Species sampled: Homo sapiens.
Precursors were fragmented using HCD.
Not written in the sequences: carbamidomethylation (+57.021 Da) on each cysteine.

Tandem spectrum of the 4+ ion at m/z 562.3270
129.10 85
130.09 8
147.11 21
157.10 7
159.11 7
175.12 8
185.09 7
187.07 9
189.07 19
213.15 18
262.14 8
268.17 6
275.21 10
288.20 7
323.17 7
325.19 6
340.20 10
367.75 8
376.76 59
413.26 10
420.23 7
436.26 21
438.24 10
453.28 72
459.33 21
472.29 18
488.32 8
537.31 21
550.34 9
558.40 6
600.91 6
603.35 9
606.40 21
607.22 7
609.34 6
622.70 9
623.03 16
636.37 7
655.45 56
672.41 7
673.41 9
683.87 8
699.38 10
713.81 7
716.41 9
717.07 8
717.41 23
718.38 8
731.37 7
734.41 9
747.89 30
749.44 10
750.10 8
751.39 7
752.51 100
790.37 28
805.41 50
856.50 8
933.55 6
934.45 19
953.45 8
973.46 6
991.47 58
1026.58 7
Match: PPSVGVVDKKEETQPPVALKK [99%]
Monoisotopic mass: 2245.2682 Da
Error: +4.8 ppm
Intensity explained: 50%
Protein match: SERPINE1 mRNA-binding protein 1 (SERBP1, Q8NC51)
Species: Homo sapiens
Observed mass: 2245.279 Da
Peaks accounted for:
129.10,y1-H2O+
130.09,y1-NH3+
147.11,y1+
268.17,int PVA
275.21,y2+
323.17,int QPP
376.76,y7++
420.23,b5-H2O+
438.24,b5+
459.33,y4+
537.31,b6+
558.40,y5+
606.40,int PPVALK
622.70,y17+++
623.03,y17+++ isotope
636.37,b7+
655.45,y6+
683.87,b13++
717.07,y20+++
747.89,b14++
749.44,p+++
751.39,b8+
752.51,y7+
933.55,y17++
1026.58,y19++